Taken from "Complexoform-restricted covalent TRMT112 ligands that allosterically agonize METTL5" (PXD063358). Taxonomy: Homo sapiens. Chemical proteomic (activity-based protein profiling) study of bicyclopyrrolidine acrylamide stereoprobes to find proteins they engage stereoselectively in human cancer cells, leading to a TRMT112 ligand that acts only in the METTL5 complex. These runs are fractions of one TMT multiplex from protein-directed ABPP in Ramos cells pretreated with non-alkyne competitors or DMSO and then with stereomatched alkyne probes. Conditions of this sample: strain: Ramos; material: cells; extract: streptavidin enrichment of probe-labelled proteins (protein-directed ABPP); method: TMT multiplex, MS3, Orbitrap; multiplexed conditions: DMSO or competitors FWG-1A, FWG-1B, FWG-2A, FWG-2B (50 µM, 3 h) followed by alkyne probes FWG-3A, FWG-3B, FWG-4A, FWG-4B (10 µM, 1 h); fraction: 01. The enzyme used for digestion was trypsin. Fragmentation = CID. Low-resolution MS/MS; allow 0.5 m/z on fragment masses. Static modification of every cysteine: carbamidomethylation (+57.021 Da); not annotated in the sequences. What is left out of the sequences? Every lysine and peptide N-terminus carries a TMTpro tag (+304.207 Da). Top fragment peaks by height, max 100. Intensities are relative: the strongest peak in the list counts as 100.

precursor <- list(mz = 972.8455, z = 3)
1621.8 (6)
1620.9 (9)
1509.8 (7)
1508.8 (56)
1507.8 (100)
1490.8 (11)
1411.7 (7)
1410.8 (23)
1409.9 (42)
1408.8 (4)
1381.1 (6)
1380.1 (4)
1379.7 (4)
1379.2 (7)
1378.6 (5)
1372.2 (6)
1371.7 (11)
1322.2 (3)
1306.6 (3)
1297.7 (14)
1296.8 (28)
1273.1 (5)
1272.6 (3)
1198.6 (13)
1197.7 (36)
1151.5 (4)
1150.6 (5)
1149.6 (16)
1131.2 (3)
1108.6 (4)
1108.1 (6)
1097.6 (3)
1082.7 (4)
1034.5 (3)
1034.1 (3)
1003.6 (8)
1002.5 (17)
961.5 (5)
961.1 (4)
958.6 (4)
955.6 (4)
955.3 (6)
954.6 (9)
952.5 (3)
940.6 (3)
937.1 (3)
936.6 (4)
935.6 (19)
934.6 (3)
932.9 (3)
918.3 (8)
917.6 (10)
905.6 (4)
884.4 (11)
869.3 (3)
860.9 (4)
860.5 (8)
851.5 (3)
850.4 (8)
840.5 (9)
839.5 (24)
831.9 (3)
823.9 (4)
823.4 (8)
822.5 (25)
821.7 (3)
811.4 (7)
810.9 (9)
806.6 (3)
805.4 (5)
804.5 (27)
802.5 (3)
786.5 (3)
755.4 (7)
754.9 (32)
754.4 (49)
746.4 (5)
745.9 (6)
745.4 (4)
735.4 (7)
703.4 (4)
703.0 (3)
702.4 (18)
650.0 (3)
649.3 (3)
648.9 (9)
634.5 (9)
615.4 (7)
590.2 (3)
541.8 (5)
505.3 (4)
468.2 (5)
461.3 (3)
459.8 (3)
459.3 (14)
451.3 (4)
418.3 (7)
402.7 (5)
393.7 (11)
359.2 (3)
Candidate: LSETSIFDVLPNFFYHSNQVVR
Confidence in the match: 0.99
Chemical formula: C129[13C]7H203N31[15N]2O38; Theoretical neutral mass: 2915.5142 Da; Precursor error: +0.1 ppm; Bond coverage: 15 of 21; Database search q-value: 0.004; Organism: Homo sapiens; Termini: one end was not made by the enzyme
Fragment assignments: y_12 (1507.8), y_12 isotope (1508.8), y_12++ (754.4), b_10 (1409.9), b_8 (1197.7), b_9 or y_10 (1296.8), b_5-H2O (804.5), b_5 (822.5), y_7 (839.5), b_6 (935.6), y_6 (702.4), y_8 (1002.5), y_9 (1149.6), b_8 isotope (1198.6), y_12-NH3 (1490.8), b_21++ (1371.7), b_13++ (884.4), b_6-H2O (917.6), y_13++ or b_12++ (810.9), y_10++ or b_9++ (648.9), y_13 or b_12 (1620.9), y_7 isotope (840.5), b_3 (634.5), y_14++ (860.5), y_8 isotope (1003.6), b_5 isotope (823.4), y_5 (615.4), b_1 (418.3), b_16++ (1108.1), b_5-H2O isotope (805.4), y_9 isotope (1150.6), b_6 isotope (936.6), b_2 (505.3), b_7 (1082.7), b_20++ (1322.2)